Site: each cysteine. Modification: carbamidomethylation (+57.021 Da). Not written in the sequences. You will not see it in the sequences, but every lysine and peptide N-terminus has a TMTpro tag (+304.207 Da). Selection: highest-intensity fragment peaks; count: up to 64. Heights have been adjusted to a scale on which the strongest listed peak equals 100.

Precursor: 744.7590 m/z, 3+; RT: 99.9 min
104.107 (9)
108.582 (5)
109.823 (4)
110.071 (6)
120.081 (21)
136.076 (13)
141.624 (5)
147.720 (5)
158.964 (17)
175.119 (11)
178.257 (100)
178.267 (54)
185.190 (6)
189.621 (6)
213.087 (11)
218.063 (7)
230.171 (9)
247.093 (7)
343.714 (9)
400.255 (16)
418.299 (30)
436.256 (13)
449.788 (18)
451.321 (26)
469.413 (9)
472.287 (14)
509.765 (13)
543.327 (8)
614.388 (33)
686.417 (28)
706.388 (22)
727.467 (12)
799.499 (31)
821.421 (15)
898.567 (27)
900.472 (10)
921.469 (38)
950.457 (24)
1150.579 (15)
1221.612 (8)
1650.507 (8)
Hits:
  LPNGLVIASLEN(+0.98)YAPLSR: 0.99
Mods: deamidation on N12
Formula: C95[13C]7H167N23[15N]2O30
Calculated mass: 2231.2486 Da
Species: Mus musculus
Neutral mass: 2231.255 Da
Peak labels:
799.499 b(5)
418.299 b(1)
686.417 b(4)
898.567 b(6)
950.457 y(8)
706.388 y(6)
1150.579 y(10)
821.421 y(7)
472.287 y(4)
136.076 imm Y
175.119 y(1)
1221.612 y(11)
543.327 y(5)

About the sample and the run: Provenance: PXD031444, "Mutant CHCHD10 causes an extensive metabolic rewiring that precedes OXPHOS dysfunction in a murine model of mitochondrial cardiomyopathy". Derived from Mus musculus. Experimental condition: material: heart. The enzyme used for digestion was trypsin. Recorded with HCD fragmentation (instrument: Orbitrap Fusion Lumos).